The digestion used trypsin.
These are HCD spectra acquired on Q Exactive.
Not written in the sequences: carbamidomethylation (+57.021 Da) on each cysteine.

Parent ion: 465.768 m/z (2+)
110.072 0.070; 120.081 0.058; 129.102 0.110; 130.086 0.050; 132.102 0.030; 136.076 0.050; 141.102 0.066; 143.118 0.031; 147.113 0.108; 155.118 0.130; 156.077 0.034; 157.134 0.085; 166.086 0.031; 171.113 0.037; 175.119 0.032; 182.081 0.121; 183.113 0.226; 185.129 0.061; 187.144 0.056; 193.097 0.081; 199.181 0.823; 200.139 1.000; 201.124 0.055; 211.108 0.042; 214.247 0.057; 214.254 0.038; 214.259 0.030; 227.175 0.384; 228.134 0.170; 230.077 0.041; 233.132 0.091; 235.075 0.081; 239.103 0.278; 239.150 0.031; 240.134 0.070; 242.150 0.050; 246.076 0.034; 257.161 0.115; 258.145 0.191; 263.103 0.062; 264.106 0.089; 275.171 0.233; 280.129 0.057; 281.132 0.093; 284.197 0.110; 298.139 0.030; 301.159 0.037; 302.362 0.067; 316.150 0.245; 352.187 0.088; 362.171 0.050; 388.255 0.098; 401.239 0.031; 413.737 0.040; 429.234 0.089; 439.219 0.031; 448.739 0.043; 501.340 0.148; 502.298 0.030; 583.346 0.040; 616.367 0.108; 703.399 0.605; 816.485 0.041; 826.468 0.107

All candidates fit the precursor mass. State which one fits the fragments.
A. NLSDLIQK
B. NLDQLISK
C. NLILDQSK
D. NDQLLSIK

Option A. Matching the b and y ions to the spectrum gives 8 for A, 4 for B, 4 for C and 3 for D.

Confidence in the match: 99%
Identified fragments: a2 (200.139); y6 (703.399); LSD internal (316.150); y2 (275.171); y2-NH3 (258.145); b2 (228.134); y4 (501.340); y2-H2O (257.161); y1-H2O (129.102); y5 (616.367); y1 (147.113); y3 (388.255); LSDL internal (429.234); y1-NH3 (130.086); b2-NH3 (211.108); y7 (816.485); b3-NH3 (298.139)